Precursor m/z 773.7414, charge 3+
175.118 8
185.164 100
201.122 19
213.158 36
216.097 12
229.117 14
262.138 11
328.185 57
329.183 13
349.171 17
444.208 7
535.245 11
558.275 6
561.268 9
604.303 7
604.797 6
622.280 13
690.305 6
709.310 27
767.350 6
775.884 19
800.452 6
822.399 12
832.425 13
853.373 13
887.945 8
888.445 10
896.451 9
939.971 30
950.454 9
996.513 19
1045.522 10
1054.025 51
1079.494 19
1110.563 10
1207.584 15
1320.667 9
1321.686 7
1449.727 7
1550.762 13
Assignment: VLDLSQLTELKEQISSWSDK
Match confidence: secure, 99%
Lower-ranked matches: none close
Mods: none
Chemical formula: C102H167N25O36
Calculated mass: 2318.2006 Da
Error: +0.8 ppm
Explained intensity: 90%
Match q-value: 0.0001
Order not fixed by the main ion series: D19-K20
Peak annotations:
175.118 8 none
185.164 100 a2
201.122 19 internal LS
213.158 36 b2
216.097 12 internal SQ
229.117 14 internal LD
262.138 11 y2
328.185 57 b3
329.183 13 internal LSQ
349.171 17 y3
444.208 7 internal DLSQ
535.245 11 y4
558.275 6 none
561.268 9 none
604.303 7 y10++
604.797 6 none
622.280 13 y5
690.305 6 none
709.310 27 y6
767.350 6 none
775.884 19 y13++
800.452 6 none
822.399 12 y7
832.425 13 y14++
853.373 13 none
887.945 8 y15-NH3++
888.445 10 y15-NH3++ 13C
896.451 9 y15++
939.971 30 y16++
950.454 9 y8
996.513 19 y17++
1045.522 10 y18-NH3++
1054.025 51 y18++
1079.494 19 y9
1110.563 10 y19++
1207.584 15 y10
1320.667 9 y11
1321.686 7 none
1449.727 7 y12
1550.762 13 y13

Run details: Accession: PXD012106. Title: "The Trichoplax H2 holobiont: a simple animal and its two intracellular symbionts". This sample is of Trichoplax sp. H2 origin. Recorded for this sample: material: whole animals. Proteins were proteolysed with trypsin. How were the spectra acquired? On Q Exactive, using HCD.